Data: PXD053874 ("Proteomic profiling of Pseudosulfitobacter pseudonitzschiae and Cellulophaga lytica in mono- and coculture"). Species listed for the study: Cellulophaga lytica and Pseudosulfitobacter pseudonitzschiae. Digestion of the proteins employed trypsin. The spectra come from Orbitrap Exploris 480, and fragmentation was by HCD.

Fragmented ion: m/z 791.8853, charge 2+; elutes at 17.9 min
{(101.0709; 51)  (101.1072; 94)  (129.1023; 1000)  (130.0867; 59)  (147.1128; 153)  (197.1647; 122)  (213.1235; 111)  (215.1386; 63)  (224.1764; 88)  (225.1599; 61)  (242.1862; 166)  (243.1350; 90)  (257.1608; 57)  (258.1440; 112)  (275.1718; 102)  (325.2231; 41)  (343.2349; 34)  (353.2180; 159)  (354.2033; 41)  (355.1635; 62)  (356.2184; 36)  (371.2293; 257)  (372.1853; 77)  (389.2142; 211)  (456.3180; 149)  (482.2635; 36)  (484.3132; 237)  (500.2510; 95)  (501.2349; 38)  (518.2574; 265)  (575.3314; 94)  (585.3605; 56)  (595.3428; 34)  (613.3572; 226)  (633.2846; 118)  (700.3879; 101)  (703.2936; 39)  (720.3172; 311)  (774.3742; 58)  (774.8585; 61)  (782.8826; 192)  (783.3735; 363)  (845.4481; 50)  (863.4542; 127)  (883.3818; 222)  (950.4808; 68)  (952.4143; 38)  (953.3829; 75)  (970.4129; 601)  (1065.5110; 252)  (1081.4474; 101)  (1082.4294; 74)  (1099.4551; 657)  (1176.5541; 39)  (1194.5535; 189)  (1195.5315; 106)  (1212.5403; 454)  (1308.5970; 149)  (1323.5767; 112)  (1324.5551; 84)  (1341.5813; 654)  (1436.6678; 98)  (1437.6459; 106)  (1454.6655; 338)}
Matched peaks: 147.1128 [y1], 275.1718 [y2], 389.2142 [y3], 518.2574 [y4], 633.2846 [y5], 720.3172 [y6], 883.3818 [y7], 970.4129 [y8], 1099.4551 [y9], 1212.5403 [y10], 1341.5813 [y11], 1454.6655 [y12], 242.1862 [b2], 371.2293 [b3], 484.3132 [b4], 613.3572 [b5], 700.3879 [b6], 863.4542 [b7], 950.4808 [b8], 1065.5110 [b9], 1194.5535 [b10], 1308.5970 [b11], 1436.6678 [b12], 129.1023 [y1-H2O], 130.0867 [y1-NH3], 257.1608 [y2-H2O], 258.1440 [y2-NH3], 372.1853 [y3-NH3], 500.2510 [y4-H2O], 501.2349 [y4-NH3], 703.2936 [y6-NH3], 953.3829 [y8-NH3], 1081.4474 [y9-H2O], 1082.4294 [y9-NH3], 1323.5767 [y11-H2O], 1324.5551 [y11-NH3], 1437.6459 [y12-NH3], 224.1764 [b2-H2O], 225.1599 [b2-NH3], 353.2180 [b3-H2O], 354.2033 [b3-NH3], 595.3428 [b5-H2O], 845.4481 [b7-H2O], 1176.5541 [b10-H2O], 101.1072 [a1], 343.2349 [a3], 456.3180 [a4], 585.3605 [a5], 782.8826 [p-H2O 2+], 783.3735 [p-NH3 2+], 215.1386 [internal-LE-CO], 243.1350 [internal-LE], 356.2184 [internal-LEI], 101.0709 [imm Q]
Peptide call: KLEIESYSDENQK
Probability correct: 99%
Monoisotopic mass: 1581.7522 Da | Error: +2.4 ppm | Explained intensity: 93%